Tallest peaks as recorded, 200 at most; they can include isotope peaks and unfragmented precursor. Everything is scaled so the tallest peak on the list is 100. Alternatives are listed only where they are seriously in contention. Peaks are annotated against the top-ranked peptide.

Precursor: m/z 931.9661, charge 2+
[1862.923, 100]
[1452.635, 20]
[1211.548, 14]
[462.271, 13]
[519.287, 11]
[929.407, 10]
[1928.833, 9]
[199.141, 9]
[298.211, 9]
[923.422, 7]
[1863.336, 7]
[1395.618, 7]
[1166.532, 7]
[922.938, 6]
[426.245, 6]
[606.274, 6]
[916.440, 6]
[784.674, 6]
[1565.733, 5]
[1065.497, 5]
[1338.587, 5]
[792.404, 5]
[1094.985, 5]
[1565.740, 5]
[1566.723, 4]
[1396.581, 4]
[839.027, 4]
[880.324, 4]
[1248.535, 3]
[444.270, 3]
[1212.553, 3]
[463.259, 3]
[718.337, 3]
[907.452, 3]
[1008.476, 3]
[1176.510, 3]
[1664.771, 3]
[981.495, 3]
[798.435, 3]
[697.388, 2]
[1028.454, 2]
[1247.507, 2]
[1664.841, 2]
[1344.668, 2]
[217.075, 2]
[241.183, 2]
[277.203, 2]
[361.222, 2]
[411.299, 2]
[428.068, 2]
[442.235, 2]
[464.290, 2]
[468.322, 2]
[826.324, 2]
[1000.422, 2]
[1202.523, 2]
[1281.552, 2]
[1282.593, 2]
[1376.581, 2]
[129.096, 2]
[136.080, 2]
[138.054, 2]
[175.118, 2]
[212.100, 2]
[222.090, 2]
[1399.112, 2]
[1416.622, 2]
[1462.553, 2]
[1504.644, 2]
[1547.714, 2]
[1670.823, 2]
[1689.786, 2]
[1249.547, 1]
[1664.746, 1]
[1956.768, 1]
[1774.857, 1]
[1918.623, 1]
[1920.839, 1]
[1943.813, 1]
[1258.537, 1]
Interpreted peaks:
175.118: y1+
361.222: y3+
462.271: y4+
519.287: y5+
792.404: y7+
1008.476: y9+
1065.497: y10+
1166.532: y11+
1281.552: y12+
1338.587: y13+
1395.618: y14+
1452.635: y15+
1565.733: y16+
1664.771: y17+
199.141: b2+
298.211: b3+
411.299: b4+
468.322: b5+
697.388: b8+
798.435: b9+
1344.668: b14+
1547.714: y16-H2O+
1670.823: b18-H2O+
1862.923: precursor+
Proposed peptide: VVVIGGGDTGTDC[+57.0215]IGTSVR
ID confidence: 99%
Could also be: none in contention
Modified residues: carbamidomethylation on C13
Molecular formula: C76H131N23O29S
Bond coverage: 14 of 18
Measured neutral mass: 1861.918 Da
Stretches of unproven order: T11-D12, C13-I14, S17-V18

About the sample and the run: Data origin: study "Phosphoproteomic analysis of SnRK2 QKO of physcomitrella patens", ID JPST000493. Digested with trypsin. The peptides were measured on TripleTOF 5600.